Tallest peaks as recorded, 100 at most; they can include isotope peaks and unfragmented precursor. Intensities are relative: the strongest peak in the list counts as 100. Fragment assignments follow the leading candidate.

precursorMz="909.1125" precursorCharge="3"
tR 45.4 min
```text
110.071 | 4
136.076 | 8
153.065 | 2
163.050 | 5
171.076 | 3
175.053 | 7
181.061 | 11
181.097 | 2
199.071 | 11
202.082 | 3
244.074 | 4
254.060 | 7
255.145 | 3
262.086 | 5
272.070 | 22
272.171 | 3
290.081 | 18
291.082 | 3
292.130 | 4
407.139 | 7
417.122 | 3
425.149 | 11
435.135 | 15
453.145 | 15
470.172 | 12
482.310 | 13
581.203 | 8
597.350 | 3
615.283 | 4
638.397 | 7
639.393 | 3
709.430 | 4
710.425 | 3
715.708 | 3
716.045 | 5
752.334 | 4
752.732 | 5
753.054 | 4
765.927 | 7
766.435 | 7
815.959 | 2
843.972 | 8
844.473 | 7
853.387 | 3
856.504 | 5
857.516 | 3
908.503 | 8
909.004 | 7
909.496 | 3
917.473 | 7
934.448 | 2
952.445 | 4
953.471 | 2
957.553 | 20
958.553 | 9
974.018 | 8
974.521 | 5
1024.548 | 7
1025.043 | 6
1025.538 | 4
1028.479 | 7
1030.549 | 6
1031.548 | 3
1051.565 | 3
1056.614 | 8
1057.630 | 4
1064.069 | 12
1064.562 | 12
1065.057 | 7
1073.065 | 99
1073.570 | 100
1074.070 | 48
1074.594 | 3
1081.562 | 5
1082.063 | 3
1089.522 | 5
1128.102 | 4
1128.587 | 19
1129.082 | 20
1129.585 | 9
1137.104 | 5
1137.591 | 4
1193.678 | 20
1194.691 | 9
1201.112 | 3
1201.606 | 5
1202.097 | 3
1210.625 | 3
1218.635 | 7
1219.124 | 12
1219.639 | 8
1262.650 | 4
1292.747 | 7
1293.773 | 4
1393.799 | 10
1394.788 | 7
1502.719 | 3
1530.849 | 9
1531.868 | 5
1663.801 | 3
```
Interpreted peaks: [(272.171, "y2 +PR"), (482.310, "y4 +PI"), (638.397, "y6 +GV"), (709.430, "y7 +A"), (856.504, "y8 +F"), (957.553, "y9 +T"), (1056.614, "y10 +V"), (1193.678, "y11 +H"), (597.350, "y11++"), (1292.747, "y12 +V"), (1393.799, "y13 +T"), (1530.849, "y14 +H"), (765.927, "y14++"), (843.972, "y16++ +GV"), (974.018, "y18++ +ME"), (1024.548, "y19++ +T"), (1073.065, "y20++ +P"), (1137.104, "y21++ +Q"), (1218.635, "y22++ +Y"), (290.081, "b2 +[Acetyl]-C[Carbamidomethyl]S"), (453.145, "b3 +Y"), (581.203, "b4 +Q"), (255.145, "y2-NH3"), (1064.069, "y20-H2O++"), (1128.102, "y21-H2O++"), (1128.587, "y21-NH3++"), (272.070, "b2-H2O"), (435.135, "b3-H2O"), (175.053, "a1"), (262.086, "a2"), (425.149, "a3"), (292.130, "int YQ"), (615.283, "int PTMEGV"), (110.071, "Imm-H"), (136.076, "Imm-Y"), (291.082, "b2 M+1"), (766.435, "y14++ M+1"), (844.473, "y16++ M+1"), (958.553, "y9 M+1"), (974.521, "y18++ M+1"), (1025.043, "y19++ M+1"), (1025.538, "y19++ M+2"), (1064.562, "y20-H2O++ M+1"), (1065.057, "y20-H2O++ M+2"), (1073.570, "y20++ M+1"), (1074.070, "y20++ M+2"), (1129.082, "y21-NH3++ M+1"), (1129.585, "y21-NH3++ M+2"), (1194.691, "y11 M+1")]
What it could be: {"[Acetyl]-C[Carbamidomethyl]SYQPTMEGVHTVHVTFAGVPIPR": "near certain"}
Modified residues: acetylation on the N-terminus and carbamidomethylation on C1
Chemical formula: C121H185N33O35S2
Theoretical neutral mass: 2724.3152 Da
Explained intensity: 73%
Measured neutral mass: 2724.316 Da

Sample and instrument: This sample is of Homo sapiens origin. The protease here was trypsin. Fragmentation was done with HCD.